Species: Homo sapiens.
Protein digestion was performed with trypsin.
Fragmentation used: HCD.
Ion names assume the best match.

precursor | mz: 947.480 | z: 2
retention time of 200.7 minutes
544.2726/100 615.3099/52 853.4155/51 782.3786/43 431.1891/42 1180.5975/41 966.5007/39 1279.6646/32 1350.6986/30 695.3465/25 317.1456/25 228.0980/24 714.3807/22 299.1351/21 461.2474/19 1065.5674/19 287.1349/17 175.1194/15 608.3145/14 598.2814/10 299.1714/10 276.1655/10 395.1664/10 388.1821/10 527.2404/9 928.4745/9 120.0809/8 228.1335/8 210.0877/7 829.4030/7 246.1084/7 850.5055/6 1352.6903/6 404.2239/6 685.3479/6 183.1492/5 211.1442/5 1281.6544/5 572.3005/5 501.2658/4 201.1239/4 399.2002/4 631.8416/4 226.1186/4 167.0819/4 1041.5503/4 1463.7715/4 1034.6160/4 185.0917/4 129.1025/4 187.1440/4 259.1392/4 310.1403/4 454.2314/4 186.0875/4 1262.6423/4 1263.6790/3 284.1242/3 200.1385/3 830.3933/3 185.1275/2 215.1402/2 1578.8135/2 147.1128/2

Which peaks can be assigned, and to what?
175.1194 → y1
276.1655 → y2
404.2239 → y3
461.2474 → y4
608.3145 → y5
695.3465 → y6
782.3786 → y7
853.4155 → y8
966.5007 → y9
1065.5674 → y10
1180.5975 → y11
1279.6646 → y12
1350.6986 → y13
246.1084 → b2
317.1456 → b3
431.1891 → b4
544.2726 → b5
615.3099 → b6
714.3807 → b7
829.4030 → b8
928.4745 → b9
1041.5503 → b10
259.1392 → y2-NH3
1262.6423 → y12-NH3
228.0980 → b2-H2O
299.1351 → b3-H2O
527.2404 → b5-NH3
598.2814 → b6-NH3
185.1275 → int(LA)
186.0875 → int(AN)
200.1385 → int(NL-CO)
228.1335 → int(NL)
287.1349 → int(TAN)
299.1714 → int(ANL)
120.0809 → imm F

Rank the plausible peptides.
(carb)-TTANLAVDVIASSFGQTR
Confidence: 90%
Other candidates: -

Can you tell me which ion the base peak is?
The ion b5 accounts for m/z 544.2726: the first 5 residues (TTANL), charge 1+.

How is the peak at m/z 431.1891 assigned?
The peak at m/z 431.1891 is assigned to b4, which represents the first 4 residues (TTAN), charge 1+.

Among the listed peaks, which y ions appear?
y1, y2, y3, y4, y5, y6, y7, y8, y9, y10, y11, y12 and y13.